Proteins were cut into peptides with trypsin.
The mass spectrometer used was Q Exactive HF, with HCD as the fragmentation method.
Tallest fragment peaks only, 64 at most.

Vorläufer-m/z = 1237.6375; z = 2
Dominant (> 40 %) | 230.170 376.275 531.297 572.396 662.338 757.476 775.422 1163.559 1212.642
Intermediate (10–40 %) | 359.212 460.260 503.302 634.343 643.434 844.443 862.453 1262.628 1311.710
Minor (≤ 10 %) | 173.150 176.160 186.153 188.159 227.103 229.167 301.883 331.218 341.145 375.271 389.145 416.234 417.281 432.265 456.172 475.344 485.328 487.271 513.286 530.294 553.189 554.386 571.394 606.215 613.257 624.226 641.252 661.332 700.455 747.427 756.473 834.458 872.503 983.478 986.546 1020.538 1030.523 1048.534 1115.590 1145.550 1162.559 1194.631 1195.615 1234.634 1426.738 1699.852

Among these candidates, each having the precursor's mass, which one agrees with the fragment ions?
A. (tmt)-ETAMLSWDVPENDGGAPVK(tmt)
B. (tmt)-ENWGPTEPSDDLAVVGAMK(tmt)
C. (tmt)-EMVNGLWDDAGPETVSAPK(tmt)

A, which is (tmt)-ETAMLSWDVPENDGGAPVK(tmt). Matched fragment ions of the b and y series: 22 for A, 2 for B and 2 for C.

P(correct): 0.99
Peak assignments:
376.275 → y1
475.344 → y2
572.396 → y3
643.434 → y4
700.455 → y5
757.476 → y6
872.503 → y7
986.546 → y8
1115.590 → y9
1212.642 → y10
1311.710 → y11
1426.738 → y12
1699.852 → y14
359.212 → b1
460.260 → b2
531.297 → b3
662.338 → b4
775.422 → b5
862.453 → b6
1048.534 → b7
1163.559 → b8
1262.628 → b9
554.386 → y3-H2O
1194.631 → y10-H2O
1195.615 → y10-NH3
513.286 → b3-H2O
844.443 → b6-H2O
1030.523 → b7-H2O
1145.550 → b8-H2O
331.218 → a1
432.265 → a2
503.302 → a3
634.343 → a4
747.427 → a5
834.458 → a6
1020.538 → a7
1234.634 → a9
227.103 → PE internal
341.145 → PEN internal
389.145 → SWD internal
456.172 → PEND internal
230.170 → cleaved tag